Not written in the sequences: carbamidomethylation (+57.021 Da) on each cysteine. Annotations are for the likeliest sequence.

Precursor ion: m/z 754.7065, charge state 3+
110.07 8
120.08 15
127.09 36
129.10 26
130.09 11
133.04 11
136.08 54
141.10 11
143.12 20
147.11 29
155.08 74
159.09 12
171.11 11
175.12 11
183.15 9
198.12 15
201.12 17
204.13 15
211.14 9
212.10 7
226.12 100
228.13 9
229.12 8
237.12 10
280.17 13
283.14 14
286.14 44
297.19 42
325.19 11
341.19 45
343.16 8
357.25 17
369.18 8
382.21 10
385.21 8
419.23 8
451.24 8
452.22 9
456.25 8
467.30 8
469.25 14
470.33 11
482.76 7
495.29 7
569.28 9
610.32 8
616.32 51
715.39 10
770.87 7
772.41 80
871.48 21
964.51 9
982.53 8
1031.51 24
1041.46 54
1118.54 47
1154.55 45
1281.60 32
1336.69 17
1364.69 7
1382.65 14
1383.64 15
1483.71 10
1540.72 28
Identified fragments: 147.11 -> y1 +K | 204.13 -> y2 +G | 341.19 -> y3 +H | 469.25 -> y4 +Q | 616.32 -> y5 +F | 715.39 -> y6 +V | 772.41 -> y7 +G | 871.48 -> y8 +V | 1031.51 -> y9 +C | 1118.54 -> y10 +S | 1281.60 -> y11 +Y | 1382.65 -> y12 +T | 1483.71 -> y13 +T | 1540.72 -> y14 +G | 770.87 -> y14^2 | 129.10 -> y1-18 | 130.09 -> y1-17 | 451.24 -> y4-18 | 452.22 -> y4-17 | 286.14 -> int GID | 110.07 -> immonium H | 120.08 -> immonium F | 133.04 -> immonium C(cam) | 136.08 -> immonium Y | 1383.64 -> y12 13C
Call: [Acetyl]-PAIGIDLGTTYSCVGVFQHGK
Conf.: 90%
Also possible: none
Formula: C101H156N26O31S
Monoisotopic mass: 2261.1151 Da
Error: -7.7 ppm
Explained intensity: 47%
Bond coverage: 14 of 20
Measured neutral mass: 2261.098 Da
Residues whose order the peaks leave open: P1-L7

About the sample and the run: The biological material was derived from Homo sapiens. These are HCD spectra.